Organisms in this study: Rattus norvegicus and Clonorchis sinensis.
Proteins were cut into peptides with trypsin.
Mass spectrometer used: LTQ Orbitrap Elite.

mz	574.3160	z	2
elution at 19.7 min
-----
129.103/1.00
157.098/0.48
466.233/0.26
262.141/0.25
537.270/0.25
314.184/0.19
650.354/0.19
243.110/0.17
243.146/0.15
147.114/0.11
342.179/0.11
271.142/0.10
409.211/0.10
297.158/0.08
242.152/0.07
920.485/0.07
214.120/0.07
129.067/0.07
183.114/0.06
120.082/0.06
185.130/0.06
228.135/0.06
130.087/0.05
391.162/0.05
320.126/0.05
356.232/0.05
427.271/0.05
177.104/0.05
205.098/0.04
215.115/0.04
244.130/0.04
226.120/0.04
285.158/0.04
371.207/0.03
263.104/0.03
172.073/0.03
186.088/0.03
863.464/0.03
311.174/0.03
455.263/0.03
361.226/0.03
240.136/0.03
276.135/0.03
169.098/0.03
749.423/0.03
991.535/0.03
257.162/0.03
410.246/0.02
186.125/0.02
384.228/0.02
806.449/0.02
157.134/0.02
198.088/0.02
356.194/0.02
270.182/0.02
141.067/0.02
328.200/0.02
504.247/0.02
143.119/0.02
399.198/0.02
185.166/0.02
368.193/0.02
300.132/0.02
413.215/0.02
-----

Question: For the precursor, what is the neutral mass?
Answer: The neutral mass is 1146.617 Da, from (m/z − 1.00728) × 2.

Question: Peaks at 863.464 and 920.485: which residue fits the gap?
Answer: The difference is 57.021, which corresponds to glycine (G), residue mass 57.021.

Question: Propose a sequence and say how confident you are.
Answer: GVAGGGVLAGFDK [confident]

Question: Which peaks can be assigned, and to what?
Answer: 129.103 = a2, 157.098 = b2, 466.233 = y4, 262.141 = y2, 537.270 = y5, 314.184 = a5, 650.354 = y6, 243.110 = int. AGGG, 147.114 = y1, 342.179 = b5, 271.142 = int. GGGV, 409.211 = y3, 242.152 = int. LAG, 920.485 = y10, 214.120 = int. GGV, 129.067 = int. AG, 120.082 = F immonium, 185.130 = int. LA, 228.135 = b3, 130.087 = y1-NH3, 391.162 = int. AGFD, 320.126 = int. GFD, 177.104 = int. GF-CO, 205.098 = int. GF, 244.130 = y2-H2O, 285.158 = b4, 371.207 = a6, 263.104 = int. FD, 172.073 = int. GGG, 186.088 = int. AGG, 863.464 = y9, 276.135 = int. AGF, 749.423 = y7, 991.535 = y11, 257.162 = a4, 806.449 = y8, 157.134 = int. LA-CO, 270.182 = int. GVL, 399.198 = b6

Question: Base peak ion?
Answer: The peak at m/z 129.103 is the ion a2, which here means the first 2 residues (GV), charge 1+, minus CO.